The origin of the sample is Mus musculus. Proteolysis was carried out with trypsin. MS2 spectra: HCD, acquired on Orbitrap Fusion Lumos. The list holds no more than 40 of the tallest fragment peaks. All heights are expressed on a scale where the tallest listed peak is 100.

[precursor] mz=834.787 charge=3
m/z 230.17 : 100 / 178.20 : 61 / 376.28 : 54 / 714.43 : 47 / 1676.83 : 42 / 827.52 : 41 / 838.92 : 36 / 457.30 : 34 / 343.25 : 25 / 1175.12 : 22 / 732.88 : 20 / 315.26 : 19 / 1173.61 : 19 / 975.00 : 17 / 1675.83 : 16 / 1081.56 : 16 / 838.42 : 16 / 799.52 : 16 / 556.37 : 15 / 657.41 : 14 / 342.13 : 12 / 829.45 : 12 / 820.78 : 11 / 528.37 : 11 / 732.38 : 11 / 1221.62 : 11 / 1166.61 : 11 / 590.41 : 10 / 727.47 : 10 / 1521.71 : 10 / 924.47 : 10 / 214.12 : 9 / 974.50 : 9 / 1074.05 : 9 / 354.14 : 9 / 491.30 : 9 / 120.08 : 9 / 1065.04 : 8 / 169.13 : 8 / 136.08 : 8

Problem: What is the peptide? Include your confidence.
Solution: {"[+229.1629]-INVTGIPDELSEEQTRDK[+229.1629]": "99%"}

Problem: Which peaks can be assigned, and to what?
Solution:
intact tag 230.17
y1 376.28
b5 714.43
b6 827.52
b2 457.30
b1 343.25
a1 315.26
y12 1675.83
y12^2 838.42
a6 799.52
b3 556.37
b4 657.41
int PDE 342.13
a3 528.37
y10^2 732.38
y8 1221.62
y2 491.30